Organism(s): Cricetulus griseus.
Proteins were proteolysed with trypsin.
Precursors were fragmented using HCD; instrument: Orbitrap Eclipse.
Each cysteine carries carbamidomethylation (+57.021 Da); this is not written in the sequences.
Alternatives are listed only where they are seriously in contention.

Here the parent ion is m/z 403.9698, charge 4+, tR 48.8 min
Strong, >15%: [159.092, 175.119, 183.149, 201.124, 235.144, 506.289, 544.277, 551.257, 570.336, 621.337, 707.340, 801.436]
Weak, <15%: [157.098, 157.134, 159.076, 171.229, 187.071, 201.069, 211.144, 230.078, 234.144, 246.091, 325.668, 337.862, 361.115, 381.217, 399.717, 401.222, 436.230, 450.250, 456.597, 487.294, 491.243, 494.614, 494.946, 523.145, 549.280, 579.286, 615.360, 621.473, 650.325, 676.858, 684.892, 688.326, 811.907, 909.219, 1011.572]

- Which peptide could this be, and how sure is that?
  1. MNDIKPIWQRPSK 0.99

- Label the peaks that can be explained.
  157.098: y3-H2O++
159.092: Imm-W
183.149: int(PI-CO)
211.144: int(PI)
230.078: int(ND)
234.144: y2
235.144: y4-H2O++
246.091: b2
337.862: y8+++
361.115: b3
399.717: prec-NH3++++
401.222: y6++
456.597: y11+++
487.294: y4
491.243: b8-NH3++
494.614: y12+++
494.946: y12+++ isotope
506.289: y8++
570.336: y9++
615.360: y5
801.436: y6
1011.572: y8

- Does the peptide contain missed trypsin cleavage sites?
  No missed sites.

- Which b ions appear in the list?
  b2 and b3.

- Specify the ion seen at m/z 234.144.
  At m/z 234.144 the ion is y2, which denotes the last 2 residues (SK), charge 1+.

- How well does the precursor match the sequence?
  Computed m/z 403.9712, giving -3.4 ppm error.